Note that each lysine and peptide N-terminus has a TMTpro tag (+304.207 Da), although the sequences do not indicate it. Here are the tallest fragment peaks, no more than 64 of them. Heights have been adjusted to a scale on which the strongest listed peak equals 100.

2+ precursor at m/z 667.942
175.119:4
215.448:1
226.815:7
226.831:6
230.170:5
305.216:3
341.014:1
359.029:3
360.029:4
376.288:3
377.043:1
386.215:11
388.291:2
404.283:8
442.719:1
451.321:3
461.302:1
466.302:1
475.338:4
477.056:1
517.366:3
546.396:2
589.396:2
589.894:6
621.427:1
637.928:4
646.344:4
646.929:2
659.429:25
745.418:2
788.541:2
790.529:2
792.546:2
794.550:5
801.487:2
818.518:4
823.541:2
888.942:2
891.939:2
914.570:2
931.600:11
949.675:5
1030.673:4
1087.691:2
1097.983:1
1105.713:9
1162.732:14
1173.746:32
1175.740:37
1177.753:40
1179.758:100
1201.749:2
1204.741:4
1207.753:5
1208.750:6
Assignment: VLKPGGR
Confidence: 85%
Other contenders: -
Mods: only the fixed ones
Theoretical neutral mass: 1333.8691 Da
Share of listed intensity explained: 20%
Bond coverage: 4 of 6
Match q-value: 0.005
Neutral mass: 1333.869 Da
Order not fixed by the main ion series: P4-G6
Peak identities: 175.119 = y1; 305.216 = cleaved tag; 376.288 = a1; 386.215 = y4; 404.283 = b1; 466.302 = y6^2; 517.366 = b2; 659.429 = precursor-17^2; 801.487 = y5-17; 818.518 = y5; 914.570 = y6-17; 931.600 = y6; 949.675 = b3

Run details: The proteins had been digested by trypsin. The instrument was Orbitrap Fusion Lumos.